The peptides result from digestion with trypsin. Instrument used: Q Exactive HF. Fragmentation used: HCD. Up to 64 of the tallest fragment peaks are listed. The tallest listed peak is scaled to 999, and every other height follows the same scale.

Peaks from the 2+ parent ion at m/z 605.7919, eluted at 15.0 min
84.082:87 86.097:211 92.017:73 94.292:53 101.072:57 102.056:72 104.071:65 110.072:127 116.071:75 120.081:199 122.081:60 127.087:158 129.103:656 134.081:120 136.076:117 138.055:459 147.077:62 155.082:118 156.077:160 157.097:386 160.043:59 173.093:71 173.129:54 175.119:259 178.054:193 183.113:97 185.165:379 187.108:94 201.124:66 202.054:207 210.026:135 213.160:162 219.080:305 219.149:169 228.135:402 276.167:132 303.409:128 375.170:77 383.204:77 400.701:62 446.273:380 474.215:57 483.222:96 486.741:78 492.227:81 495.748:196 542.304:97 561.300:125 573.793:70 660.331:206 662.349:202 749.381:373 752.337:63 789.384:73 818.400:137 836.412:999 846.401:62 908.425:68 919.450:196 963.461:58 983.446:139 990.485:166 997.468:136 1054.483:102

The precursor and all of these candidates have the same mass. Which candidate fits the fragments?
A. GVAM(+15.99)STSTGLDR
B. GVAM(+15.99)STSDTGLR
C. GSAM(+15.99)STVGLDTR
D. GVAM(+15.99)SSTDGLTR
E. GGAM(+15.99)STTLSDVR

The peptide is GVAM(+15.99)SSTDGLTR (D).

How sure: high, 99%
Peak annotations: 175.119 = y1 | 276.167 = y2 | 446.273 = y4 | 561.300 = y5 | 662.349 = y6 | 749.381 = y7 | 836.412 = y8 | 983.446 = y9 | 492.227 = y9²⁺ | 1054.483 = y10 | 157.097 = b2 | 228.135 = b3 | 375.170 = b4 | 818.400 = y8-H2O | 919.450 = y9-CH4SO | 483.222 = y9-H2O²⁺ | 990.485 = y10-CH4SO | 129.103 = a2 | 573.793 = precursor-CH4SO²⁺ | 219.080 = int(AM(+15.99)) | 86.097 = imm(L/I)